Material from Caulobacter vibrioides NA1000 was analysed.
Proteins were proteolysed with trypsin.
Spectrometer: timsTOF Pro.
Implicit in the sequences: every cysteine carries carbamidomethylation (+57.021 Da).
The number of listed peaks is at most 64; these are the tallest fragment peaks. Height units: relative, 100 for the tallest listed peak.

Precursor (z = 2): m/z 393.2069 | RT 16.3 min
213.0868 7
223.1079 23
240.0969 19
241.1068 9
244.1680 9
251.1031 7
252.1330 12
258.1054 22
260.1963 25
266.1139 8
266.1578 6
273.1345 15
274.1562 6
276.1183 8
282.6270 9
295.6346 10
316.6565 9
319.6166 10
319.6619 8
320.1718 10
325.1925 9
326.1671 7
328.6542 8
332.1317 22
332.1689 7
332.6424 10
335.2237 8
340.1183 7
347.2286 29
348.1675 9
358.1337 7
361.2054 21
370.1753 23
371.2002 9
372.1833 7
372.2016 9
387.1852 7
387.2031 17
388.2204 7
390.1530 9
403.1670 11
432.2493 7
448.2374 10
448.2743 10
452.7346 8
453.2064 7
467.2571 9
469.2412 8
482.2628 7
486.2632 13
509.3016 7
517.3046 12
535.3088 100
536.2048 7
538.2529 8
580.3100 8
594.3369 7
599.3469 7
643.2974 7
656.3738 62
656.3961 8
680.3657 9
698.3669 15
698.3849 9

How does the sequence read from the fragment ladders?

The precursor sits at m/z 393.2069 with charge 2+, so the neutral mass is 784.399 Da.

Reading the y ions from the C-terminus, with water plus a proton (19.018) as the start:
y2 260.1963: +241.1785 = a gap that could be K + L/I
y3 347.2286: +87.0323 = S
y4 448.2743: +101.0457 = T
y5 535.3088: +87.0345 = S
y6 698.3669: +163.0581 = Y
Between the last y ion and the whole peptide (MH+): 87.04 = S

Sequence with mass gaps: SYSTS[241.1785].

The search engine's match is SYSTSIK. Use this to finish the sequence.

IK accounts for the 241.1785 gap (calc. 241.179).
Total: 784.397 Da calculated, 784.399 Da from the precursor.

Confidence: very high
Peak annotations:
a2 223.1079
b2 251.1031
y2 260.1963
int(STS) 276.1183
y3 347.2286
y4 448.2743
y5-H2O 517.3046
y5 535.3088
y6-H2O 680.3657
y6 698.3669